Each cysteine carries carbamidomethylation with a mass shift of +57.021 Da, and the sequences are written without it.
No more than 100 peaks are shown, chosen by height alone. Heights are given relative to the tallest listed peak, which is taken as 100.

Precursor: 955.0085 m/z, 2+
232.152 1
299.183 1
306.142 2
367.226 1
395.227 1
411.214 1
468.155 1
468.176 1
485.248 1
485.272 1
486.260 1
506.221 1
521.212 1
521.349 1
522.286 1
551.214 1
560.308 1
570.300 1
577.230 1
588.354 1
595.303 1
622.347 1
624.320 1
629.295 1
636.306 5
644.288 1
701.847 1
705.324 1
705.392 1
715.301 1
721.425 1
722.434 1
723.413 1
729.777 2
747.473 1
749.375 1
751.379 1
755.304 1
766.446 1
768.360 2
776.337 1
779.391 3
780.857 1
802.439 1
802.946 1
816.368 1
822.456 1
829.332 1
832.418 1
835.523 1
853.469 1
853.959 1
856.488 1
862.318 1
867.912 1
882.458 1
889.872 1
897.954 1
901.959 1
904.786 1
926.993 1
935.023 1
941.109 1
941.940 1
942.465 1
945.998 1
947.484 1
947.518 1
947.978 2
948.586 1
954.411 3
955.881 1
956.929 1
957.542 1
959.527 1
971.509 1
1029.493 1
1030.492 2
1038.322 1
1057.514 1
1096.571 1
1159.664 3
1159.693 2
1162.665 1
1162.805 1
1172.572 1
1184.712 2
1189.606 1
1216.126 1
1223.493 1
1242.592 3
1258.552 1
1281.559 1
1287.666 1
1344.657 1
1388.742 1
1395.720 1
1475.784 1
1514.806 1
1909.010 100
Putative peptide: GFTKSDNPDLLVNIFTK
Assignment confidence: good
Chemical formula: C87H137N21O27 | Monoisotopic mass: 1907.9993 Da | Mass error: +1.7 ppm | Intensity explained: 59% | Bonds covered: 8 of 16 | Protein's organism: Flavobacterium johnsoniae | Measured neutral mass: 1908.002 Da
Identified fragments:
y3 395.227
y5 622.347
y6 721.425
y10 1159.664
y12 1388.742
y13 1475.784
y14^2+ 802.439
b3 306.142
b6 636.306
b12 1287.666
b14 1514.806
b14-17^2+ 749.375
p-18^2+ 945.998
p 1909.010
y14^2+ isotope 802.946

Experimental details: The sample was prepared from Flavobacterium johnsoniae. Sample details: medium: CYE medium. The protein sample was treated with trypsin for digestion. Instrument of acquisition: timsTOF Pro.